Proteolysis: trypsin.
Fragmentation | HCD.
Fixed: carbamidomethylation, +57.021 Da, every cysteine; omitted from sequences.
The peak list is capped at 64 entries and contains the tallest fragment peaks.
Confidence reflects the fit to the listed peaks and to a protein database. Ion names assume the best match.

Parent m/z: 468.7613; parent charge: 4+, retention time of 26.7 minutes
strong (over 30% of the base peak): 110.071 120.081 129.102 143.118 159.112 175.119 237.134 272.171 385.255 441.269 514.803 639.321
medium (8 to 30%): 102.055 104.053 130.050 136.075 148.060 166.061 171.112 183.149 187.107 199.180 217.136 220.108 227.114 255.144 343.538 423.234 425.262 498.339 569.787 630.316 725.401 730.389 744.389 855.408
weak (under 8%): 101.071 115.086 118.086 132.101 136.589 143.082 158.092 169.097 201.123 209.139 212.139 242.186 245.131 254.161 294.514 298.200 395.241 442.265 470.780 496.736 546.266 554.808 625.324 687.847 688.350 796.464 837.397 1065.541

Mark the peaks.
175.119: y1, 272.171: y2, 136.589: y2(2+), 385.255: y3, 498.339: y4, 298.200: y5(2+), 796.464: y8, 725.401: y13(2+), 187.107: b2, 423.234: b4, 639.321: b12(2+), 687.847: b13(2+), 744.389: b14(2+), 158.092: y1-17, 254.161: y2-18, 255.144: y2-17, 169.097: b2-18, 630.316: b12-18(2+), 159.112: a2, 395.241: a4, 209.139: int(VH-28), 237.134: int(VH), 101.071: imm Q, 110.071: imm H, 136.075: imm Y, 688.350: b13(2+) M+1

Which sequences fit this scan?
- SVVHPKYHQGSGPILPR (confidence 99%)

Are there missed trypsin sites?
No cut occurred after K6, so the count is 1.

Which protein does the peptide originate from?
Kallikrein-10 (KLK10, O43240), residues 115 to 131.